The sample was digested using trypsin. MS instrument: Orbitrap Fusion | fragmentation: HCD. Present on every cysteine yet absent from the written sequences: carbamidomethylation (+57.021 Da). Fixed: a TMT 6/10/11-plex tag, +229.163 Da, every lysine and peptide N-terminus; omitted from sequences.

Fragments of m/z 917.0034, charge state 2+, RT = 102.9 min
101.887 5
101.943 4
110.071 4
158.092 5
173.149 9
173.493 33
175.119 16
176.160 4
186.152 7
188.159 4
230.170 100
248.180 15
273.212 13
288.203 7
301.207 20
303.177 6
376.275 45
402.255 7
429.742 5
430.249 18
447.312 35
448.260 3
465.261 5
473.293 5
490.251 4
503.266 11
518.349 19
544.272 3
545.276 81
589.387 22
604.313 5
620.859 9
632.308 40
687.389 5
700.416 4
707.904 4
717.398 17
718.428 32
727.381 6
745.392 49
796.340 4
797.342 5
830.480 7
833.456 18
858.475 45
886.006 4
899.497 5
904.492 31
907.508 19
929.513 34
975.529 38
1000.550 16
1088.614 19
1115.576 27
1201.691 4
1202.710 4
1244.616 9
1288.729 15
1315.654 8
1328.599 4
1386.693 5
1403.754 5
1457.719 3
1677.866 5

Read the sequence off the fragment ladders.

The neutral mass is 1831.992 Da for the 2+ precursor at m/z 917.0034.

y ladder (C-terminus first), start = water + proton (19.018):
y1 376.275: +357.257 = K(+229.16)
y2 447.312: +71.037 = A
y3 518.349: +71.037 = A
y4 589.387: +71.038 = A
y5 718.428: +129.041 = E
y6 833.456: +115.028 = D
y7 904.492: +71.036 = A
y8 975.529: +71.037 = A
y9 1088.614: +113.085 = L/I
y10 1201.691: +113.077 = L/I
y11 1288.729: +87.038 = S
y12 1403.754: +115.025 = D
Difference between MH+ and the last y ion: 429.25 = a gap that could be A + E, after taking off the terminal +229.16

b series, N-terminal end first, starting from the mass of a proton (1.007):
b1 301.207: +300.200 = A with the terminal +229.16
b2 430.249: +129.042 = E
b3 545.276: +115.027 = D
b4 632.308: +87.032 = S
b5 745.392: +113.084 = L/I
b6 858.475: +113.083 = L/I
b7 929.513: +71.038 = A
b8 1000.550: +71.037 = A
b9 1115.576: +115.026 = D
b10 1244.616: +129.040 = E
b11 1315.654: +71.038 = A
b12 1386.693: +71.039 = A
b13 1457.719: +71.026 = A
Last b ion to whole peptide (MH+, less water): 357.27 = K(+229.16)

The peptide that matches is AEDSLLAADEAAAK, with a calculated mass of 1831.993 Da. Caveat: nothing in these steps tells L from I.

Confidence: firm
Assignments:
- 376.275: y1
- 447.312: y2
- 518.349: y3
- 589.387: y4
- 718.428: y5
- 833.456: y6
- 904.492: y7
- 975.529: y8
- 1088.614: y9
- 1201.691: y10
- 1288.729: y11
- 1403.754: y12
- 301.207: b1
- 430.249: b2
- 545.276: b3
- 632.308: b4
- 745.392: b5
- 858.475: b6
- 929.513: b7
- 1000.550: b8
- 1115.576: b9
- 1244.616: b10
- 1315.654: b11
- 1386.693: b12
- 1457.719: b13
- 700.416: y5-H2O
- 727.381: b5-H2O
- 273.212: a1
- 402.255: a2
- 604.313: a4
- 717.398: a5
- 830.480: a6
- 230.170: tag ion